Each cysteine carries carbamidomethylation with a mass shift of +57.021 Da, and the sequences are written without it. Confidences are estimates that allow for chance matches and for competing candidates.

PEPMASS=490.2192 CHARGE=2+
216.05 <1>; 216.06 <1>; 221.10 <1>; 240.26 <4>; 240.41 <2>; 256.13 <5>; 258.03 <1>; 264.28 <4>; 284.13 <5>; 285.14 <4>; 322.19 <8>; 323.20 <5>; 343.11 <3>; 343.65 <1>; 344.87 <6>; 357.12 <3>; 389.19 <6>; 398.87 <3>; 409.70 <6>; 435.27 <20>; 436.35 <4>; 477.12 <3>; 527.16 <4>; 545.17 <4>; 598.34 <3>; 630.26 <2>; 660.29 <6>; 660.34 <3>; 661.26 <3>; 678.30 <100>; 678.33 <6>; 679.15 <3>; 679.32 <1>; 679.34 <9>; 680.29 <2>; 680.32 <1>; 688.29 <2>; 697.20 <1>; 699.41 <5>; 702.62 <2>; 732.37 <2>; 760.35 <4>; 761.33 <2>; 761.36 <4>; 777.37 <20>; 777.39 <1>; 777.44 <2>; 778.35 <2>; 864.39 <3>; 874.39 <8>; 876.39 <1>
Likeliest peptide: DSVY[+79.9663]IFR
Chance of being right: 99%
Chemical formula: C42H63N10O15P
Theoretical neutral mass: 978.4212 Da
Precursor error: +2.7 ppm
Explained intensity: 59%
Bond coverage: 5 of 6
Organism: Homo sapiens
Neutral mass: 978.424 Da
Peak labels:
m/z 284.13: b3-H2O+
m/z 322.19: y2+
m/z 389.19: y5++
m/z 435.27: y3+
m/z 527.16: b4-H2O+
m/z 545.17: b4+
m/z 660.29: y4-H2O+
m/z 678.30: y4+
m/z 760.35: y5-NH3+
m/z 777.37: y5+
m/z 864.39: y6+

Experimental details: Taxon: Homo sapiens. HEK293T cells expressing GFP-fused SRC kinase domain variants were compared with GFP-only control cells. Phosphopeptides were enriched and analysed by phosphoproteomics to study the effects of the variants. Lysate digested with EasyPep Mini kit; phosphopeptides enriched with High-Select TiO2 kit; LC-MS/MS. Experimental condition: strain: HEK293T; material: cell lysate; extract: TiO2 phosphopeptide enrichment. The proteins underwent trypsin digestion.